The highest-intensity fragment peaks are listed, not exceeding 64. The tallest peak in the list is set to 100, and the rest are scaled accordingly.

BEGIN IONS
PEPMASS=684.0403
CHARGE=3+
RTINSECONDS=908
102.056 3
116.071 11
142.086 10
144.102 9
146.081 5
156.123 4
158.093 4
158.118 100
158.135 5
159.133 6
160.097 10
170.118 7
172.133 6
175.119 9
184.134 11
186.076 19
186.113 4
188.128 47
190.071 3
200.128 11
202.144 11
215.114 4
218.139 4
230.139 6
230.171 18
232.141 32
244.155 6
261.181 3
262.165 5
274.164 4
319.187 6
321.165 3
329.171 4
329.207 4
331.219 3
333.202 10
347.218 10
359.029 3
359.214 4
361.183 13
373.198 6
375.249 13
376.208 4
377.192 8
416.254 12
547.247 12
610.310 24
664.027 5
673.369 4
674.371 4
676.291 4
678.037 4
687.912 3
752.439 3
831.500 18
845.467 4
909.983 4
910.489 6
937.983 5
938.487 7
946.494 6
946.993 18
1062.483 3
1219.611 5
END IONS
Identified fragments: 175.119 -> y1, 232.141 -> y2, 361.183 -> y3, 547.247 -> y5, 676.291 -> y6, 1219.611 -> y9, 610.310 -> y9^2, 359.214 -> b1, 831.500 -> b3, 416.254 -> b3^2, 687.912 -> b6^2, 752.439 -> b7^2, 845.467 -> b9^2, 909.983 -> b10^2, 158.093 -> y1-17, 215.114 -> y2-17, 331.219 -> a1, 678.037 -> parent-18^3, 673.369 -> internal-GK(tmt)EE, 102.056 -> immonium E, 230.171 -> tag ion, 910.489 -> b10^2 13C
Assignment: (tmt)-EK(tmt)N(deam)GK(tmt)EEGEEGR (confidence 0.99)
PTMs: a TMT 6/10/11-plex tag on the N-terminus, a TMT 6/10/11-plex tag on K2, deamidation on N3 and a TMT 6/10/11-plex tag on K5
Monoisotopic mass: 2049.0947 Da
Share of listed intensity explained: 31%
Backbone bonds with an ion: 7 of 11
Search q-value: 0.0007
From protein: BOS complex subunit NOMO1 (Nomo1, Q6GQT9)
Position in protein: 714-725
Species: Mus musculus
Neutral mass: 2049.099 Da

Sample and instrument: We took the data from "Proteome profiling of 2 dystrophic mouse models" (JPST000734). Sample: Mus musculus. Recorded for this sample: strain: C57BL/6 background; material: tibialis anterior muscle; health: mixed: healthy and Duchenne muscular dystrophy models; time: 80 weeks of age; multiplexed genotypes: wild type, mdx, mdx52 (3 mice each); fraction: IEF fraction 46. Digestion: trypsin. Data were collected with HCD fragmentation on Q Exactive.